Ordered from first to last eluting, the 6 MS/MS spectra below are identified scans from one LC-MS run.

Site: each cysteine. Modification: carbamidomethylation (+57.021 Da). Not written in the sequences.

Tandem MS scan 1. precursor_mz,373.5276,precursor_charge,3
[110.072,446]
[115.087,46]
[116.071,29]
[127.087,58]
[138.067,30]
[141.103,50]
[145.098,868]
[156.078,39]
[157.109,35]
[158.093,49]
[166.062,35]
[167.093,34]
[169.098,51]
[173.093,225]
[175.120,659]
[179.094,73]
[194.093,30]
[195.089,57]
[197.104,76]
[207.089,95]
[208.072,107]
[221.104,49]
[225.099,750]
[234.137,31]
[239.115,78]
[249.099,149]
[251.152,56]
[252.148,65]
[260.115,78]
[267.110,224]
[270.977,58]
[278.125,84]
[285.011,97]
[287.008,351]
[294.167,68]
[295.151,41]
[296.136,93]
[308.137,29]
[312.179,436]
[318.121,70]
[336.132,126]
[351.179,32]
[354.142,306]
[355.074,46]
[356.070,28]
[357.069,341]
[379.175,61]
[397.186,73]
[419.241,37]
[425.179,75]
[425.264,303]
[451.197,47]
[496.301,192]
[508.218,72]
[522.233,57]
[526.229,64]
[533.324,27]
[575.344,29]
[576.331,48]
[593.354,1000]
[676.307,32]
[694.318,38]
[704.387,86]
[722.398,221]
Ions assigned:
ion	m/z
y1+ +R	175.120
y2+ +H	312.179
y3+ +L	425.264
y4+ +A	496.301
y5+ +P	593.354
y6+ +E	722.398
b2+ +TA	173.093
b4+ +SH	397.186
b5+ +E	526.229
b7+ +PA	694.318
y1-H2O+	157.109
y1-NH3+	158.093
y2-H2O+	294.167
y2-NH3+	295.151
y5-NH3+	576.331
y6-H2O+	704.387
b4-H2O+	379.175
b5-H2O+	508.218
b7-H2O+	676.307
a2+	145.098
internal-PA-CO	141.103
internal-PA	169.098
internal-SH-CO	197.104
internal-SH-H2O	207.089
internal-SH	225.099
internal-HE-CO	239.115
internal-HE-H2O	249.099
internal-LH	251.152
internal-HE	267.110
internal-ASH-H2O	278.125
internal-ASH	296.136
internal-SHE-H2O	336.132
internal-SHE	354.142
internal-PALH	419.241
internal-ASHE	425.179
internal-SHEP	451.197
immonium H	110.072
Putative peptide: TASHEPALHR (confident, 99%)
Mods: none
Precursor mass error: -1.7 ppm
Protein match: Autoimmune regulator (AIRE, O43918)

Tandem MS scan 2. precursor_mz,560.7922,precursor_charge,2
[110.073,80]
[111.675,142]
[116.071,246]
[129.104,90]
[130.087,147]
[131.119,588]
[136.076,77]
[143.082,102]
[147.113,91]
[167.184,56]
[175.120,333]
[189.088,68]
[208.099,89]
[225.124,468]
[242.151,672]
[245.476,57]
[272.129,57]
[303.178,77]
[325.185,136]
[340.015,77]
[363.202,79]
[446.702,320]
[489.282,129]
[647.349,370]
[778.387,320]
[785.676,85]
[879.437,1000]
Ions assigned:
ion	m/z
y1+ +R	175.120
y2+ +Q	303.178
y4+ +SV	489.282
y6+ +SA	647.349
y7+ +M	778.387
y8+ +T	879.437
b2+ +IQ	242.151
b2-NH3+	225.124
b3-H2O+	325.185
Putative peptide: IQTMSASVQR (confident, 99%)
Mods: none
Precursor mass error: -0.7 ppm
Protein match: Autoimmune regulator (AIRE, O43918)

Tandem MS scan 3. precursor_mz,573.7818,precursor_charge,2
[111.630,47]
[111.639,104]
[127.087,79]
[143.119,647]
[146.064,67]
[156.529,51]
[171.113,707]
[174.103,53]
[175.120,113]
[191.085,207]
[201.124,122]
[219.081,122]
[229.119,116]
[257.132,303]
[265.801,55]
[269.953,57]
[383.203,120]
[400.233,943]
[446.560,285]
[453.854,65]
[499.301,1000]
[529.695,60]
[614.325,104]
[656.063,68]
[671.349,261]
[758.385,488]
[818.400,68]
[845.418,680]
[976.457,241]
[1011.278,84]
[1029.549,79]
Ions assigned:
ion	m/z
y1+ +R	175.120
y4+ +PGA	400.233
y5+ +V	499.301
y6+ +D	614.325
y7+ +G	671.349
y8+ +S	758.385
y9+ +S	845.418
y10+ +M	976.457
b2+ +VA	171.113
y4-NH3+	383.203
a2+	143.119
internal-MS-CO	191.085
internal-MS	219.081
Putative peptide: VAMSSGDVPGAR (confident, 99%)
Mods: none
Precursor mass error: -0.7 ppm
Protein match: Autoimmune regulator (AIRE, O43918)

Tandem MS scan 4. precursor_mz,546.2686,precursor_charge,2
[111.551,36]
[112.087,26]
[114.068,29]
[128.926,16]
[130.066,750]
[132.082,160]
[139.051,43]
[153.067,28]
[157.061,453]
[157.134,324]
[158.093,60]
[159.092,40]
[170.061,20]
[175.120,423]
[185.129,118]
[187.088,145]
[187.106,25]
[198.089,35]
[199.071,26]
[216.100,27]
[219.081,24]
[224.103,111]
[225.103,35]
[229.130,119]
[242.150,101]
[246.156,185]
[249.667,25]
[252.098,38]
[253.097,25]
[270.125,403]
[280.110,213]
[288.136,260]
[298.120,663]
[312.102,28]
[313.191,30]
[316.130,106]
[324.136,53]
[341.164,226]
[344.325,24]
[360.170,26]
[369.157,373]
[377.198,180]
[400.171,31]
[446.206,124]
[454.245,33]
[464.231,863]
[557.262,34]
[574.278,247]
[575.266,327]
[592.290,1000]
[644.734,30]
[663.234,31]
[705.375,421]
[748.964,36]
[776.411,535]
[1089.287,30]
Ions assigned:
ion	m/z
y1+ +R	175.120
y2+ +A	246.156
y3+ +M	377.198
y4+ +S	464.231
y5+ +Q	592.290
y6+ +I	705.375
y7+ +A	776.411
b2+ +Q[Deamidated]W	316.130
y1-NH3+	158.093
y2-NH3+	229.130
y3-NH3+	360.170
y4-NH3++	224.103
y5-H2O+	574.278
y5-NH3+	575.266
b2-H2O+	298.120
b3-H2O+	369.157
a2+	288.136
internal-AI-CO	157.134
internal-AI	185.129
internal-QS-H2O	198.089
internal-QS	216.100
internal-SM	219.081
internal-IQ	242.150
immonium R-NH3	112.087
immonium W	159.092
Putative peptide: Q[Deamidated]WAIQSMAR (confident, 99%)
Mods: deamidation on Q1
Precursor mass error: -0.3 ppm
Protein match: Autoimmune regulator (AIRE, O43918)

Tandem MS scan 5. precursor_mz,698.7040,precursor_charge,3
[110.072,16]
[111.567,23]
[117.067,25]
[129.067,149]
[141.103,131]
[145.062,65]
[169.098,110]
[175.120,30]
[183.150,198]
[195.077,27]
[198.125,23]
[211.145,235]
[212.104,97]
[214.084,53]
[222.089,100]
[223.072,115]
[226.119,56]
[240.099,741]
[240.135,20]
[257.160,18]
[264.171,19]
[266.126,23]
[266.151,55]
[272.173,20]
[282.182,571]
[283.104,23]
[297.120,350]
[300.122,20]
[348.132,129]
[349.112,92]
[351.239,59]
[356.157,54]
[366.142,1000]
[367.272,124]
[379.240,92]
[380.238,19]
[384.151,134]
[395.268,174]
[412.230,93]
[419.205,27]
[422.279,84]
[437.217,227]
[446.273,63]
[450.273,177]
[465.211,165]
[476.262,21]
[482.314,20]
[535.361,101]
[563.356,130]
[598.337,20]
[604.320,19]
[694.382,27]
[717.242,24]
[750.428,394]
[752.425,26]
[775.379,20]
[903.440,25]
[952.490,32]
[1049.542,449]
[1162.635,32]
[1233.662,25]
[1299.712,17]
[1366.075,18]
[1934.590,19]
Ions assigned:
ion	m/z
y3+ +HQK	412.230
y6+ +PQL	750.428
y8+ +SD	952.490
y9+ +P	1049.542
y10+ +L	1162.635
y11+ +A	1233.662
b2+ +[Gln->pyro-Glu]-QQ	240.099
b3+ +G	297.120
b4+ +S	384.151
y2-H2O+	257.160
b2-H2O+	222.089
b2-NH3+	223.072
b4-H2O+	366.142
b5-H2O+	465.211
a2+	212.104
a4+	356.157
internal-GS-CO	117.067
internal-PA-CO	141.103
internal-GS	145.062
internal-PA	169.098
internal-PL-CO	183.150
internal-PQ-CO	198.125
internal-PL	211.145
internal-PQ	226.119
internal-HQ	266.126
internal-PAP	266.151
internal-APL	282.182
internal-PSD	300.122
internal-PLAL	395.268
internal-PAPLA	450.273
internal-PQLH	476.262
internal-PAPLAL	563.356
internal-PQLHQ	604.320
immonium H	110.072
Putative peptide: [Gln->pyro-Glu]-QQGSVPAPLALPSDPQLHQK (fairly confident, 90%)
Mods: cyclisation to pyroglutamate on the N-terminus
Precursor mass error: -0.2 ppm
Protein match: Autoimmune regulator (AIRE, O43918)

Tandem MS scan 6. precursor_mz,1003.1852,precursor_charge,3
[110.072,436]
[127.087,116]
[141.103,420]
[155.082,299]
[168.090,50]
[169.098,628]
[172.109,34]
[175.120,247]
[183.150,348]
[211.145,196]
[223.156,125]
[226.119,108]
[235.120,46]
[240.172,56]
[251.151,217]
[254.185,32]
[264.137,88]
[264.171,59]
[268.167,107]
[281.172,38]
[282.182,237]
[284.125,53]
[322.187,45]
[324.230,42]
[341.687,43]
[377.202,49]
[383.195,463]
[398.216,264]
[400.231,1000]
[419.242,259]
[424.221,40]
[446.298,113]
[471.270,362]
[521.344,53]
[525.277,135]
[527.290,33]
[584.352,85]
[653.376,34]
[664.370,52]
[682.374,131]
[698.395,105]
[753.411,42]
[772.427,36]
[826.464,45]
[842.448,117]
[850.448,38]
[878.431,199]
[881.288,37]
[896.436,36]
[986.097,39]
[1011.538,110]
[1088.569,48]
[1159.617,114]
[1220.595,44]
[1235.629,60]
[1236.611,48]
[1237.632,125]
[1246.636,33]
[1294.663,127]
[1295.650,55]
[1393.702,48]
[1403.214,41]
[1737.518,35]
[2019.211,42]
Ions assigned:
ion	m/z
y1+ +R	175.120
y4+ +PGA	400.231
y5+ +A	471.270
y6+ +L	584.352
y7+ +N	698.395
y8+ +Q	826.464
y10+ +GQ	1011.538
y12+ +PE	1237.632
y13+ +G	1294.663
y14+ +V	1393.702
y12-NH3+	1220.595
y24-NH3++	1235.629
b25-H2O++	1295.650
internal-APG	226.119
internal-LPG	268.167
internal-LAP	282.182
internal-GPE	284.125
internal-ALH	322.187
internal-PLL	324.230
internal-PGLD	383.195
internal-ALHP	419.242
immonium H	110.072
Putative peptide: [Carbamyl]-PLPGLDSSALHPLLCVGPEGQQNLAPGAR (fairly confident, 90%)
Mods: carbamylation on the N-terminus
Precursor mass error: -0.3 ppm
Protein match: Autoimmune regulator (AIRE, O43918)

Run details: The sample was prepared from Homo sapiens. Tandem mass spectra were obtained by HCD.